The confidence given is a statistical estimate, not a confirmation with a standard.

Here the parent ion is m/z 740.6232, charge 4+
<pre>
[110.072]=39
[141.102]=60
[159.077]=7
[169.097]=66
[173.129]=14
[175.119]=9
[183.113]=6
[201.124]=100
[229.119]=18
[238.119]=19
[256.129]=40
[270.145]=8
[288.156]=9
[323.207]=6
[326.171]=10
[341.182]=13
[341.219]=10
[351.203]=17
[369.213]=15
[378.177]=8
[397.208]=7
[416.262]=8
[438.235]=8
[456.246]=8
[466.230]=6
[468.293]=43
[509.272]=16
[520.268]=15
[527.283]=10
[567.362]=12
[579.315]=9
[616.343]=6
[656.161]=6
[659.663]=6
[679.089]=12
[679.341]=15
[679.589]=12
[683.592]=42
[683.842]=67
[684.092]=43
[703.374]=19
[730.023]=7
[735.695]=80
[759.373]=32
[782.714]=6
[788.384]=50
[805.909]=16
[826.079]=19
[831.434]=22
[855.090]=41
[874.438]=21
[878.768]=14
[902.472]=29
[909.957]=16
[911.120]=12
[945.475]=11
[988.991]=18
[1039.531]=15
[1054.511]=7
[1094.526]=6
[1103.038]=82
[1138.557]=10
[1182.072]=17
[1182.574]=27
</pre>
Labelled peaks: 175.119 is y1 +R; 416.262 is y3 +LQ; 616.343 is y5 +AE; 703.374 is y6 +S; 831.434 is y7 +Q; 902.472 is y8 +A; 1039.531 is y9 +H; 520.268 is y9++; 805.909 is y14++; 874.438 is y15++ +H; 909.957 is y16++ +A; 945.475 is y17++ +A; 988.991 is y18++ +S; 659.663 is y18+++; 1054.511 is y19++ +M; 1103.038 is y20++ +P; 735.695 is y20+++; 1138.557 is y21++ +A; 759.373 is y21+++; 1182.072 is y22++ +S; 788.384 is y22+++; 826.079 is y23+++ +L; 855.090 is y24+++ +S; 878.768 is y25+++ +A; 911.120 is y26+++ +P; 683.592 is y26++++; 229.119 is b2 +DL; 326.171 is b3 +P; 397.208 is b4 +A; 1094.526 is y20-NH3++; 466.230 is b5-H2O; 579.315 is b6-H2O; 201.124 is a2; 369.213 is a4; 141.102 is internal PA-CO; 159.077 is internal AS; 169.097 is internal PA; 238.119 is internal PAS-H2O; 256.129 is internal PAS; 270.145 is internal SLS-H2O; 288.156 is internal SLS; 456.246 is internal PASLS; 527.283 is internal PASLSA; 110.072 is immonium H; 683.842 is y26++++ M+1; 684.092 is y26++++ M+2; 1182.574 is y22++ M+1
ID: DLPASLSAPMSAAHQLQAMHAQSAELQR - near certain
PTMs: none
Monoisotopic mass: 2958.4440 Da
Precursor error: +6.6 ppm
Intensity explained: 85%
Bond coverage: 20 of 27
Species: Homo sapiens
Neutral mass: 2958.464 Da
Order not shown by the fragments: D1-L2, Q15-M19, A24-E25, L26-Q27

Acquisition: In terms of species, the sample is from Homo sapiens. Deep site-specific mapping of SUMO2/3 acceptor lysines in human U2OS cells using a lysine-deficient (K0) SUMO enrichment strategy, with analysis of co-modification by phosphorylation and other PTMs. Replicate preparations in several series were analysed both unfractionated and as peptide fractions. Conditions of this sample: strain: U2OS; material: cells; method: Q Exactive HF. Proteins were cut into peptides with trypsin. Fragment ions were generated by HCD.